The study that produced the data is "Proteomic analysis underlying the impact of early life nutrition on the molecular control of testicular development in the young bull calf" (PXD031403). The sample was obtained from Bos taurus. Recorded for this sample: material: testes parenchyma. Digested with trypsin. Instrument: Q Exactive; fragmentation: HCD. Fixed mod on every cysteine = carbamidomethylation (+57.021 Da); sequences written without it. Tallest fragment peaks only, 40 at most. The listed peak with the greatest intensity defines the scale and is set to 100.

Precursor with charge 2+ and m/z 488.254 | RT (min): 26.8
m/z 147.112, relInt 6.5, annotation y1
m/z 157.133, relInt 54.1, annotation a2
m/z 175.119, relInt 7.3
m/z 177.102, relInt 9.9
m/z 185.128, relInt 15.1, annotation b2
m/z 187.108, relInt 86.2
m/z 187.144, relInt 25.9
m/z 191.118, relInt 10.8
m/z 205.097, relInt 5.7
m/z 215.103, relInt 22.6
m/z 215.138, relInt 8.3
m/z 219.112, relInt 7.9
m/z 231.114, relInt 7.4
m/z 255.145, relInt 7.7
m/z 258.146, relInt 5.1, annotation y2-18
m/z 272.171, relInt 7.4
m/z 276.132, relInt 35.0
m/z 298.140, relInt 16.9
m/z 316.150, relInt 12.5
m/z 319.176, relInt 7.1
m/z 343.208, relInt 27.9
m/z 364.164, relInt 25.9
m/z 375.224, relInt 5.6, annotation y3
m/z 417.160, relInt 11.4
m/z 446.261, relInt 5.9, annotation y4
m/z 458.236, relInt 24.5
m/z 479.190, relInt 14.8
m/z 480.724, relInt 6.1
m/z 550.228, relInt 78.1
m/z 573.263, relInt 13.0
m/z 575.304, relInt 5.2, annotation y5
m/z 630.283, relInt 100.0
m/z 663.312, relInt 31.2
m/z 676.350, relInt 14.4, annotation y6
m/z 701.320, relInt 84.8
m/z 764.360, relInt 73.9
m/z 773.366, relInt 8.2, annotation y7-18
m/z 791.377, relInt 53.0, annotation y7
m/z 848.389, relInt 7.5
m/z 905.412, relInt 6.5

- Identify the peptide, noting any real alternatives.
  ALDTEAVEK, very strong

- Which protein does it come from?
  Negative elongation factor complex member A (NELFA, A0AAA9T7L4), residues 329 to 337.